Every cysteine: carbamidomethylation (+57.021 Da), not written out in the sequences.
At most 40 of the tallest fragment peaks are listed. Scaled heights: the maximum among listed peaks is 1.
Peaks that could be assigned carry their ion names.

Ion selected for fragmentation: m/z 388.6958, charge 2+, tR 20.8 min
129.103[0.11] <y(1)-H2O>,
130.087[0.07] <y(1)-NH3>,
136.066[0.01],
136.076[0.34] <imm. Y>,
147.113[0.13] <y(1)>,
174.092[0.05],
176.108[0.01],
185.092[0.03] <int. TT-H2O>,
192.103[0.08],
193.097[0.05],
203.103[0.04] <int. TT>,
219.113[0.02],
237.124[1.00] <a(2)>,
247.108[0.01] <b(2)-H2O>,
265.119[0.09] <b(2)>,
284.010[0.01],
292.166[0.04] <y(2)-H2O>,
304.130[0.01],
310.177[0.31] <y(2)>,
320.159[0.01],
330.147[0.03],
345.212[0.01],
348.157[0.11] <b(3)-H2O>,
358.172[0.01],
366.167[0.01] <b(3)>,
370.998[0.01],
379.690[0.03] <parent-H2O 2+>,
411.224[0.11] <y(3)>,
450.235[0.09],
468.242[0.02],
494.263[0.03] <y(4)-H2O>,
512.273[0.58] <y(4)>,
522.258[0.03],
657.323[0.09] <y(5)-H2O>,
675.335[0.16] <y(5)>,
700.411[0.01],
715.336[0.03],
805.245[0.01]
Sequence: TYTTYK
Certainty: secure
Modifications: none
Elemental formula: C36H53N7O12
Calculated mass: 775.3752 Da
Cleavages seen: 5 of 5
Species: Homo sapiens
Order taken from the database: none

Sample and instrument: The specimen is from Homo sapiens. How were the ions fragmented? By HCD.